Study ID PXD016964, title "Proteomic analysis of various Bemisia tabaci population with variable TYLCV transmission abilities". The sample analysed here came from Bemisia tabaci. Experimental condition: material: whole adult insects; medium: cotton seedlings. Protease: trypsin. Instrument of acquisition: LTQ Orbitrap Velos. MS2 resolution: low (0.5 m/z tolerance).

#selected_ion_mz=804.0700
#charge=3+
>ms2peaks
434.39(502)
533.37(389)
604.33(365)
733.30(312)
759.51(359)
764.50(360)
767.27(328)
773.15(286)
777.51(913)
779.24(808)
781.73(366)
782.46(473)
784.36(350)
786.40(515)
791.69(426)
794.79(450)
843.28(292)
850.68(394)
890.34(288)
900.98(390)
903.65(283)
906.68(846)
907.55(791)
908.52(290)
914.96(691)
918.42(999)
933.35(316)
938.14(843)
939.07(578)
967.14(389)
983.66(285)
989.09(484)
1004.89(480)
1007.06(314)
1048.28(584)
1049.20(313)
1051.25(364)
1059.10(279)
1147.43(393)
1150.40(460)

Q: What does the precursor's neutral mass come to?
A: The calculation (m/z − 1.00728) × 3 returns 2409.188 Da.

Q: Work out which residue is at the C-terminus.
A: Lysine, K.

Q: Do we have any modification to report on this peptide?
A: Yes. To report: methylthio (MMTS) blocking on C5.

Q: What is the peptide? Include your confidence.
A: AELAC(mmts)VYAALVLVDDDVAVTGEK
Probability: 99%

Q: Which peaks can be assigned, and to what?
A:
533.37: y5+
604.33: y6+
933.35: y9+
1048.28: y10+
1147.43: y11+
938.14: b9+
1051.25: b10+
1150.40: b11+
903.65: b17++
989.09: b19++
1059.10: b21-H2O++
1049.20: y10+ isotope

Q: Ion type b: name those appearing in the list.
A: b9, b10, b11, b17 and b19.